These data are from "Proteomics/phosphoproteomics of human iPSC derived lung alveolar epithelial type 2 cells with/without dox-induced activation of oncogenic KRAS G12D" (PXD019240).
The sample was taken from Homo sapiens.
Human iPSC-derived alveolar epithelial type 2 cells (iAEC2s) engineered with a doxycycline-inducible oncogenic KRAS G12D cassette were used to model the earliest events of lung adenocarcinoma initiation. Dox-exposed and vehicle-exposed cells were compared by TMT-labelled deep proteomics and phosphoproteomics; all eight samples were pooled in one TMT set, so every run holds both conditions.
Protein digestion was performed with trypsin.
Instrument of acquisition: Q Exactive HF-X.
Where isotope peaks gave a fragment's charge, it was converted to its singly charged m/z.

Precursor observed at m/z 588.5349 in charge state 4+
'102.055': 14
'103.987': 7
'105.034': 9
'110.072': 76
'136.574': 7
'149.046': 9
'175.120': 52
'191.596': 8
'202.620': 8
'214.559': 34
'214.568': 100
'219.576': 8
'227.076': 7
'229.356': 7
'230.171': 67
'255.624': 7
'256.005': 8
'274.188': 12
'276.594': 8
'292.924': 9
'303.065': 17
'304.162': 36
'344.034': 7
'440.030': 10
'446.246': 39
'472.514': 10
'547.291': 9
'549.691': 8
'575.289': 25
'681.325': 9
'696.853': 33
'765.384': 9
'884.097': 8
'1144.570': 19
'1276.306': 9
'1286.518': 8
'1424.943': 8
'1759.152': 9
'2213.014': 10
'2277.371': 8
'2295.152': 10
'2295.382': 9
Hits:
1. [TMT6plex]-TDEM[Oxidation]THK[TMT6plex]ETNEQEER 90%
Mods: a TMT 6/10/11-plex tag on the N-terminus, oxidation on M4 and a TMT 6/10/11-plex tag on K7; Theoretical neutral mass: 2350.1113 Da; Precursor error: -0.3 ppm; Explained intensity: 43%; Cleavages seen: 4 of 14; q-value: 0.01; From protein: Protein ELYS (AHCTF1, Q8WYP5)
Fragment matches: 110.072 is H immonium, 230.171 is intact tag, 175.120 is y1, 446.246 is b2, 304.162 is y2, 575.289 is b3, 102.055 is E immonium, 765.384 is b9-H2O++, 547.291 is a3